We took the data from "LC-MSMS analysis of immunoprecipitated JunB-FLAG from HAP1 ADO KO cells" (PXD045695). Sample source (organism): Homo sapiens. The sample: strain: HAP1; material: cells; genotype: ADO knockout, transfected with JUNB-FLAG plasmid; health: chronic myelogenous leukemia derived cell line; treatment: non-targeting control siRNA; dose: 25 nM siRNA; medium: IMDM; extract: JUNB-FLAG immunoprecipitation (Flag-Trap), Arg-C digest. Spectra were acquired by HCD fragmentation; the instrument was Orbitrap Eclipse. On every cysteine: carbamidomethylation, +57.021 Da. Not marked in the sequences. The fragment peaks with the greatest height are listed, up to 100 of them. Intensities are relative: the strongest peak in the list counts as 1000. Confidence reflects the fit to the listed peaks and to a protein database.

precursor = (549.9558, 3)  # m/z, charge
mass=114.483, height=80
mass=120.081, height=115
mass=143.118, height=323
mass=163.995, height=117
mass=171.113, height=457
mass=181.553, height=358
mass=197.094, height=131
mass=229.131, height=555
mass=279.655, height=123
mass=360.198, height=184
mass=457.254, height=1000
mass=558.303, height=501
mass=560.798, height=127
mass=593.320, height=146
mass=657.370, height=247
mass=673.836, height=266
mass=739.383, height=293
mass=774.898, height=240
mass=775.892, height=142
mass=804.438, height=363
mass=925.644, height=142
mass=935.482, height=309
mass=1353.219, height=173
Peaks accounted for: y4+ = 360.198, y5+ +P = 457.254, y5++ = 229.131, y6+ +T = 558.303, y6++ = 279.655, y7+ +V = 657.370, y8+ +F = 804.438, y9+ +M = 935.482, y11++ +GK = 560.798, y14++ +LED = 739.383, y15++ +A = 774.898, b2+ +VA = 171.113, y13-H2O++ = 673.836, a2+ = 143.118, imm. F = 120.081
Proposed peptides:
- VALEDGKMFVTPGAGR, 99%
Mods: none
Elemental formula: C72H118N20O22S
Error: +0.3 ppm
Intensity explained: 80%
Cleavages seen: 9 of 15
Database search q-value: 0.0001
Protein match: Dihydropyrimidinase-related protein 4 (DPYSL4, O14531)
Location: 452-467
Taxon: Homo sapiens
Order not fixed by the main ion series: L3-D5, G6-K7, G13-R16